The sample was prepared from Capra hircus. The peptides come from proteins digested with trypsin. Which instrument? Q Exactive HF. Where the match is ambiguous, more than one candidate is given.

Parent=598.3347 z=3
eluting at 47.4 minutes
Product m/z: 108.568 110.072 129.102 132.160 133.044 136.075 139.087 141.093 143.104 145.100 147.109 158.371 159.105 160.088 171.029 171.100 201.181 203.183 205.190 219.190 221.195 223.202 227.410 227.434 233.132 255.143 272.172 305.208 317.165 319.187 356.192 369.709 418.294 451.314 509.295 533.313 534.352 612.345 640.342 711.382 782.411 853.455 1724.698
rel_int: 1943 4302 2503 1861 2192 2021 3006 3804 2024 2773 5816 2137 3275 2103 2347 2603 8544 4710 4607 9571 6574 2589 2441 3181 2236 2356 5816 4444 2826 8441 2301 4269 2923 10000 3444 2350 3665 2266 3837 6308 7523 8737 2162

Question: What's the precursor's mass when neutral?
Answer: From (m/z − 1.00728) × 3 we get 1791.982 Da.

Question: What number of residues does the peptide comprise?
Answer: Residues: 12.

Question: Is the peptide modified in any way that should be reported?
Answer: Yes. Reportable: an iTRAQ 8-plex tag on the N-terminus, oxidation on M11 and an iTRAQ 8-plex tag on K12.

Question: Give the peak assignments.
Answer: 451.314 is y1, 509.295 is b2, 640.342 is b3, 711.382 is b4, 782.411 is b5, 853.455 is b6, 534.352 is y2-CH4SO, 369.709 is y4-H2O^2, 612.345 is a3

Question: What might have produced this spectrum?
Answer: [+304.2054]-FGMAAALAGTM[+15.9949]K[+304.2054]
Match confidence: 99%

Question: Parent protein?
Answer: Very long-chain specific acyl-CoA dehydrogenase, mitochondrial (ACADVL, A0A452G2D9), residues 342 to 353.

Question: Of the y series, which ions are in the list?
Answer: y1.

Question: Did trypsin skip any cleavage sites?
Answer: Count: 0.